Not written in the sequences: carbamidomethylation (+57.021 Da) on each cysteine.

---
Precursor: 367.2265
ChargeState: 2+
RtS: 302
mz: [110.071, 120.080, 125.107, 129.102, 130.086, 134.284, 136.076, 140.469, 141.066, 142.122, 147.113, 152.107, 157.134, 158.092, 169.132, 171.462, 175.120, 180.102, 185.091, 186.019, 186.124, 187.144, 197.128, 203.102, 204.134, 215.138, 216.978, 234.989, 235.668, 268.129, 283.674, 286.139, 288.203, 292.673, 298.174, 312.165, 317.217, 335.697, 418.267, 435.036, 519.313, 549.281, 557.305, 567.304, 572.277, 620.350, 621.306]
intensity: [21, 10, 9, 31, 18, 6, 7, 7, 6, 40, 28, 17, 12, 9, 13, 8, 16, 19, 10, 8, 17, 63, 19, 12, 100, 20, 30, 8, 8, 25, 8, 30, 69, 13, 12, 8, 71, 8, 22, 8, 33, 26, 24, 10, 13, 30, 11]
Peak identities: 147.11 is y(1) +K | 204.13 is y(2) +G | 317.22 is y(3) +L | 418.27 is y(4) +T | 519.31 is y(5) +T | 215.14 is b(2) +LT | 129.10 is y(1)-H2O | 130.09 is y(1)-NH3 | 186.12 is y(2)-H2O | 197.13 is b(2)-H2O | 298.17 is b(3)-H2O | 187.14 is a(2) | 185.09 is TT-H2O internal | 203.10 is TT internal
Peptide: LTTTLGK [0.60]; LTTTIGK [0.35]
Measured neutral mass: 732.438 Da

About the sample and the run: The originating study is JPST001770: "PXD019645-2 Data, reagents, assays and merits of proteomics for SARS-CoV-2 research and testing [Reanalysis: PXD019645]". Cell line proteomes, deep-scale with peptide fractionation; LC-MS/MS on an Orbitrap Fusion Lumos; reanalysed with MaxQuant. Enzymatic digestion was performed using trypsin. The spectra were recorded on Orbitrap Fusion Lumos.